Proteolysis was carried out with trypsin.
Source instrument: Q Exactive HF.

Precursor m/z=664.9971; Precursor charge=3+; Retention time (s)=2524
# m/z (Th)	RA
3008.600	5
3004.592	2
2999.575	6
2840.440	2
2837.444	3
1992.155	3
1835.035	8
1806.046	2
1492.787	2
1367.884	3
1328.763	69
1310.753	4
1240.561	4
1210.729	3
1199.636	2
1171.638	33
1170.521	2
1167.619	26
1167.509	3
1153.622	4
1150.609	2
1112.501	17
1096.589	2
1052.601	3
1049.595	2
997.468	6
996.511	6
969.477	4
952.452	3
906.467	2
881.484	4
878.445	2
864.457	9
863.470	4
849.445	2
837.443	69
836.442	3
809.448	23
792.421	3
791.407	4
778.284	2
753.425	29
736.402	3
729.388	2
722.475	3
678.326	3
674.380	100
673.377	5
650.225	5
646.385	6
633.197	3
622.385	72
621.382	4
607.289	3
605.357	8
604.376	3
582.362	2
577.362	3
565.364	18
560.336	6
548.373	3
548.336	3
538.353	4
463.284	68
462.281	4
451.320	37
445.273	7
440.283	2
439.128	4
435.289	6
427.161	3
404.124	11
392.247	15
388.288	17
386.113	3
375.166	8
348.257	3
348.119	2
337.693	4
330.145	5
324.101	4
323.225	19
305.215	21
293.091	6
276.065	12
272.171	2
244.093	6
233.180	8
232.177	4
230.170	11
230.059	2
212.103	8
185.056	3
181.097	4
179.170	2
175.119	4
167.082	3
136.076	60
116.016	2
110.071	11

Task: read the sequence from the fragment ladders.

Precursor (3+) at m/z 664.9971: neutral mass 1991.969 Da.

y ladder, read from the C-terminal end, beginning with water plus a proton (19.018):
y1 451.320: +432.302 = K(+304.21)
y2 565.364: +114.044 = N
y3 622.385: +57.021 = G
y4 753.425: +131.040 = M
y5 881.484: +128.059 = Q
y6 996.511: +115.027 = D
Between the last y ion and the whole peptide (MH+): 996.47 = a gap, not read here

b ions in order from the N-terminus, measured from a proton (1.007):
b1 392.247: +391.240 = S with the terminal +304.21
b2 463.284: +71.037 = A
b3 560.336: +97.052 = P
b4 674.380: +114.044 = N
b5 837.443: +163.063 = Y
b6 997.468: +160.025 = C(+57.02)
b7 1112.501: +115.033 = D
b8 1240.561: +128.060 = Q

The peptide (+304.21)-SAPNYC(+57.02)DQMGNK(+304.21) is the match, with a theoretical mass of 1991.969 Da.

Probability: 0.99
Fragment annotation: imm Y 136.08; int(PN) 212.10; int(DQ) 244.09; int(C(+57.02)D) 276.07; tag ion 305.22; int(YC(+57.02)) 324.10; int(PNY) 375.17; b1 392.25; int(C(+57.02)DQ) 404.12; a2 435.29; int(YC(+57.02)D) 439.13; b2-H2O 445.27; y1 451.32; b2 463.28; y2-NH3 548.34; b3 560.34; y2 565.36; y3-H2O 604.38; y3-NH3 605.36; y3 622.39; a4 646.39; int(PNYC(+57.02)D) 650.23; b4 674.38; y4-NH3 736.40; y4 753.43; int(PNYC(+57.02)DQ) 778.28; a5 809.45; b5 837.44; y5-NH3 864.46; y5 881.48; a6 969.48; y6 996.51; b6 997.47; b7 1112.50; b8 1240.56